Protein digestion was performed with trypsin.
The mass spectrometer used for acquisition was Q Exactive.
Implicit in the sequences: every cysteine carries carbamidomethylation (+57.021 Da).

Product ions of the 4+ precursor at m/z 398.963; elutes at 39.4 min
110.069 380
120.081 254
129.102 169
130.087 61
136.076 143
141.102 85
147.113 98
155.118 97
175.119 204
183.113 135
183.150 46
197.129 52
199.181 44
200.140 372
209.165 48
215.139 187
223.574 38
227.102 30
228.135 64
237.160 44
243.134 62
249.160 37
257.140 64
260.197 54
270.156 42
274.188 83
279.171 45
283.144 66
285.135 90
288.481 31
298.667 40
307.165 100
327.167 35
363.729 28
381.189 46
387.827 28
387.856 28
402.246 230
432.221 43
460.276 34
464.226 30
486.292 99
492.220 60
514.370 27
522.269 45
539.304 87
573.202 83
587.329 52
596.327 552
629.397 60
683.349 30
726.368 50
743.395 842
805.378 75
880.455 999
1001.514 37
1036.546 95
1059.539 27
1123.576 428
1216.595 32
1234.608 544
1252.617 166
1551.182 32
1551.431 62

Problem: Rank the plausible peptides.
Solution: NLLESGVHFGHQVR (confidence 99%)

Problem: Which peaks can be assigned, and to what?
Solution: 110.069 [imm(H)]; 120.081 [imm(F)]; 175.119 [y1]; 200.140 [a2]; 215.139 [internal LE-CO]; 228.135 [b2]; 243.134 [internal LE]; 257.140 [internal HF-CO]; 270.156 [y4^2]; 274.188 [y2]; 285.135 [internal HF]; 298.667 [y5^2]; 381.189 [internal SGVH]; 402.246 [y3]; 432.221 [y7-NH3^2]; 539.304 [y4]; 596.327 [y5]; 683.349 [y12^2]; 726.368 [y6-NH3]; 743.395 [y6]; 880.455 [y7]; 1036.546 [y9]; 1123.576 [y10]; 1234.608 [y11-H2O]; 1252.617 [y11]